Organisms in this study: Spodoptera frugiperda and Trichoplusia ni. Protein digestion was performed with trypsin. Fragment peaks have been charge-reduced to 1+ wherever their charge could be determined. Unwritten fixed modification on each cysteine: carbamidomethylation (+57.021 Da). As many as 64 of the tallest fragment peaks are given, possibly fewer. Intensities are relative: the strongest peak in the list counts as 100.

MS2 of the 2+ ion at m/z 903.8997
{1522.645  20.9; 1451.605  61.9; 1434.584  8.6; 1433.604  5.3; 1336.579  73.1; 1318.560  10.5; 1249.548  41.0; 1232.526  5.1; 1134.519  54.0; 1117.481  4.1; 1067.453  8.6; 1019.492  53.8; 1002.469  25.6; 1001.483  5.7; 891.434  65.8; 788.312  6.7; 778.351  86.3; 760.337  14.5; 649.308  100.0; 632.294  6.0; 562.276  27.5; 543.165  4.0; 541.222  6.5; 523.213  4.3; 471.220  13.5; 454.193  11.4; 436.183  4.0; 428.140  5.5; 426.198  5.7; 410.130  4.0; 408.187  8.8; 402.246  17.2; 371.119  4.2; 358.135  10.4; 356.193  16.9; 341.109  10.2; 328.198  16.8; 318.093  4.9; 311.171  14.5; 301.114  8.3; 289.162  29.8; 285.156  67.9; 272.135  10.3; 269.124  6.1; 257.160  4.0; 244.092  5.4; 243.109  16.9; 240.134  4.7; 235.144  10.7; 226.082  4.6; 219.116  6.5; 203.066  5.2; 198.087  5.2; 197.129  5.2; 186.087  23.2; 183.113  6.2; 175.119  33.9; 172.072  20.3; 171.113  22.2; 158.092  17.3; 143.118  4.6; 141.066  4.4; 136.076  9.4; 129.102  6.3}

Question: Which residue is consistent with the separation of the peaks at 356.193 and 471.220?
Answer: Gap of 115.027 observed, consistent with residue mass 115.027 for aspartate (D).

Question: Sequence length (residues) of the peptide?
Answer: The peptide has 16 residues.

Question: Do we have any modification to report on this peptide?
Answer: No reportable modification.

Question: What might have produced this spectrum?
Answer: {"LGNADSDDQLESCLNR": "very strong, 99%"}

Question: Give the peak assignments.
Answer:
- a(2), 143.118
- y(1)-NH3, 158.092
- b(2), 171.113
- int(GN), 172.072
- y(1), 175.119
- int(NA), 186.087
- int(DS), 203.066
- int(GNA), 243.109
- int(DQ), 244.092
- a(3), 257.160
- y(2)-NH3, 272.135
- b(3), 285.156
- y(2), 289.162
- int(NAD), 301.114
- int(DSD), 318.093
- a(4), 328.198
- b(4), 356.193
- int(GNAD), 358.135
- y(3), 402.246
- b(5)-NH3, 454.193
- b(5), 471.220
- b(6)-NH3, 541.222
- y(4), 562.276
- y(5), 649.308
- y(6)-H2O, 760.337
- y(6), 778.351
- b(8), 788.312
- y(7), 891.434
- y(8)-H2O, 1001.483
- y(8)-NH3, 1002.469
- y(8), 1019.492
- y(9), 1134.519
- y(10)-NH3, 1232.526
- y(10), 1249.548
- y(11)-H2O, 1318.560
- y(11), 1336.579
- y(12)-H2O, 1433.604
- y(12)-NH3, 1434.584
- y(12), 1451.605
- y(13), 1522.645